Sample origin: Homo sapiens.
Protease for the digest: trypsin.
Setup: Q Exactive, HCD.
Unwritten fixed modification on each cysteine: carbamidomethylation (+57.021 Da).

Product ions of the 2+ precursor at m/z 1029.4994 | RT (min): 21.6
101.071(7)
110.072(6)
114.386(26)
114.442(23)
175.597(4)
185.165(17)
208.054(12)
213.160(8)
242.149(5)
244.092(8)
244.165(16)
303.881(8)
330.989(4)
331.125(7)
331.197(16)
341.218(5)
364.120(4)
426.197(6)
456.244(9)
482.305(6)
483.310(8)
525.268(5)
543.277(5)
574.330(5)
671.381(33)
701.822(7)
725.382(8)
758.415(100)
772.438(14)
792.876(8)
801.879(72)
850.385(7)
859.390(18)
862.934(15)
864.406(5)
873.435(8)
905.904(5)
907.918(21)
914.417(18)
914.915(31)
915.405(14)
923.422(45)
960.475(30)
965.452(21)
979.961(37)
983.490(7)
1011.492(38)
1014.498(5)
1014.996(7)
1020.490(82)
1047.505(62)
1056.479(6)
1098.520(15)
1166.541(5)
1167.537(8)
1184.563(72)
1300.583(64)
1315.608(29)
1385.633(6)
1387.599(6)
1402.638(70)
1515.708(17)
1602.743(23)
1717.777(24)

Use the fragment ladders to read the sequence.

The precursor ion at m/z 1029.4994 carries charge 2+, so its neutral mass is 2056.984 Da.

Take water plus a proton (19.018) as the start and read the y series from the C-terminus:
y2 244.165: +225.147 = maybe K + P; order not shown
y3 331.197: +87.032 = S
y5 574.330: +243.133 = maybe D + K, or R + S; order not shown
y6 671.381: +97.051 = P
y7 758.415: +87.034 = S
y8 873.435: +115.020 = D
y9 960.475: +87.040 = S
y10 1047.505: +87.030 = S
y11 1184.563: +137.058 = H
y12 1315.608: +131.045 = M
y13 1402.638: +87.030 = S
y14 1515.708: +113.070 = L/I
y15 1602.743: +87.035 = S
y16 1717.777: +115.034 = D
Gap from the last y ion to MH+: 340.21 = a gap that this step does not resolve

b-ion series, N-terminus onward, starting at 1.007 (a proton):
b2 213.160: +212.153 = maybe L/I + V; order not shown
b3 341.218: +128.058 = Q
b4 456.244: +115.026 = D
b5 543.277: +87.033 = S
b 1011.492: +468.215 = a gap that this step does not resolve
b 1098.520: +87.028 = S
b 1300.583: +202.063 = maybe A + M, or D + S; order not shown

That gives [212.153 Da]QDSLSMHSSDSP[243.133 Da]S[225.147 Da]; these steps do not settle the rest. Mass does not tell L from I, so L stands for either.

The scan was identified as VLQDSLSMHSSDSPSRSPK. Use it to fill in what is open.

VL weighs 212.152, for the gap of 212.153.
SR weighs 243.133, for the gap of 243.133.
PK weighs 225.148, for the gap of 225.147.
Whole peptide: calculated 2056.985 Da, measured 2056.984.

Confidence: 99%
Identified fragments:
imm(Q)	101.071
imm(H)	110.072
a2	185.165
b2	213.160
int(LQ)	242.149
int(QD)	244.092
y2	244.165
int(QDS)	331.125
y3	331.197
b3	341.218
b4	456.244
b5-H2O	525.268
b5	543.277
y5	574.330
y6	671.381
y13++	701.822
b7-H2O	725.382
y7	758.415
y15-H2O++	792.876
y15++	801.879
y16-H2O++	850.385
y16++	859.390
b16++	864.406
y8	873.435
b17++	907.918
y17-H2O++	914.417
y17-NH3++	914.915
y17++	923.422
y9	960.475
y18++	979.961
a9	983.490
b9	1011.492
precursor-H2O++	1020.490
y10	1047.505
b10	1098.520
b11-H2O	1167.537
y11	1184.563
b12	1300.583
y12	1315.608
y13	1402.638
y14	1515.708
y15	1602.743
y16	1717.777